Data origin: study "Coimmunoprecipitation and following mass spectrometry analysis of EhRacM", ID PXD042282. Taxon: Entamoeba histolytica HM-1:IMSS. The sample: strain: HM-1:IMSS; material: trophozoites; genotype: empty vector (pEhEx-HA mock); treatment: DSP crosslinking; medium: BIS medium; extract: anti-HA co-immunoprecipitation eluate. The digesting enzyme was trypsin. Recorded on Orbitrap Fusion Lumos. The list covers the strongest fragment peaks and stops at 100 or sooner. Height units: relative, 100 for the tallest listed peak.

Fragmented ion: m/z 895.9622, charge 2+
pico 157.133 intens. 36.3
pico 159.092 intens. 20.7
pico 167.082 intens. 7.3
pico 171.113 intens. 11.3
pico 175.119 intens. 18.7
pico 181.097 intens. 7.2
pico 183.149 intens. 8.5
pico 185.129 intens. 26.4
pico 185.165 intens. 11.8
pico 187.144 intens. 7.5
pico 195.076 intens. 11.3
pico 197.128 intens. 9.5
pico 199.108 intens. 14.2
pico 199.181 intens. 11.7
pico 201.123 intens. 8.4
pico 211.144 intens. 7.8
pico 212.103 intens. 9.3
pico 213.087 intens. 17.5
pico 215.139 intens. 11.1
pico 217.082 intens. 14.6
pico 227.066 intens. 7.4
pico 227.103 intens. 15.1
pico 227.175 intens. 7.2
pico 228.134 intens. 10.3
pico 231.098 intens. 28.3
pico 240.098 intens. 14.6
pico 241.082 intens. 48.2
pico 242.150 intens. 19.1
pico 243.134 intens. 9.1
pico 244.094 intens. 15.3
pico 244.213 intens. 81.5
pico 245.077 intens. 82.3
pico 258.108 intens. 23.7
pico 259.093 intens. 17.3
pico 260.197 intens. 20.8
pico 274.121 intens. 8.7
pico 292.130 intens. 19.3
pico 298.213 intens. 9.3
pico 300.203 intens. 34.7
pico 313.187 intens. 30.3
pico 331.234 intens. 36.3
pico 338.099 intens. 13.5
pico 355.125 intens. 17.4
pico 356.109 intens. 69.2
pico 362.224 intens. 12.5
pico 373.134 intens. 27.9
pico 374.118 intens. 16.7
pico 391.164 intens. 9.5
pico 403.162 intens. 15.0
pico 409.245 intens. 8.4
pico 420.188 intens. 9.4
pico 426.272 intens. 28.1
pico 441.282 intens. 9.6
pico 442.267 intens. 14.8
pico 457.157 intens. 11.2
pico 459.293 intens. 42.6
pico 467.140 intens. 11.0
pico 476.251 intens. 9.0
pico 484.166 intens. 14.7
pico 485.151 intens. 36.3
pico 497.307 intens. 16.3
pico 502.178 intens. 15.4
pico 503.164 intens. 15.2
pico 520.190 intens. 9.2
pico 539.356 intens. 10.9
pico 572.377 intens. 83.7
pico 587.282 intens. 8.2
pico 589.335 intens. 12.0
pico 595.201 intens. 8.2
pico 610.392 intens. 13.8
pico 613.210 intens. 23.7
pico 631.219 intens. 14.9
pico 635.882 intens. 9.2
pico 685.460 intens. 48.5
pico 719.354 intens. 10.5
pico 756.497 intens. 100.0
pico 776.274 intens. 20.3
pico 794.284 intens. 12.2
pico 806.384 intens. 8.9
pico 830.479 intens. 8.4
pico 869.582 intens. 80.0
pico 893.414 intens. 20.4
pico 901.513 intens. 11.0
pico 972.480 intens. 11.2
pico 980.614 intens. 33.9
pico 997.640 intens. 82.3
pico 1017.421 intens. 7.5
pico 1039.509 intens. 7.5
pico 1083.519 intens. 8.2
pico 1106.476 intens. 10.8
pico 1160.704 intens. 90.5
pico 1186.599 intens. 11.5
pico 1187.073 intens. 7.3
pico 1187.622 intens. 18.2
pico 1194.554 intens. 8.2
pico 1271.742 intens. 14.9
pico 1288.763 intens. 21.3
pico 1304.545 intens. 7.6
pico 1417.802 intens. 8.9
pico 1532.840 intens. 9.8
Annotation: 260.197 y2, 331.234 y3, 459.293 y4, 572.377 y5, 685.460 y6, 756.497 y7, 869.582 y8, 997.640 y9, 1160.704 y10, 1288.763 y11, 1417.802 y12, 1532.840 y13, 259.093 b2, 374.118 b3, 503.164 b4, 631.219 b5, 794.284 b6, 441.282 y4-H2O, 442.267 y4-NH3, 980.614 y9-NH3, 1271.742 y11-NH3, 241.082 b2-H2O, 356.109 b3-H2O, 485.151 b4-H2O, 613.210 b5-H2O, 776.274 b6-H2O, 1017.421 b8-H2O, 231.098 a2, 157.133 LA-CO internal, 185.129 LA internal, 199.181 IL-CO internal, 217.082 ED-CO internal, 227.066 ED-H2O internal, 227.175 IL internal, 240.098 EQ-H2O internal, 242.150 QL internal, 245.077 ED internal, 258.108 EQ internal, 292.130 QY internal, 298.213 LAI internal, 313.187 QLA internal, 355.125 DEQ-H2O internal, 373.134 DEQ internal, 420.188 QYQ internal, 426.272 QLAI internal, 476.251 YQLA internal, 502.178 EDEQ internal
Candidate peptides:
- EEDEQYQLAILQAIK - 0.99
Modifications: none
Formula: C79H127N19O28
Calculated mass: 1789.9098 Da
Error: +0.0 ppm
Share of listed intensity explained: 67%
Backbone bonds with an ion: 12 of 14
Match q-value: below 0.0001
Measured neutral mass: 1789.910 Da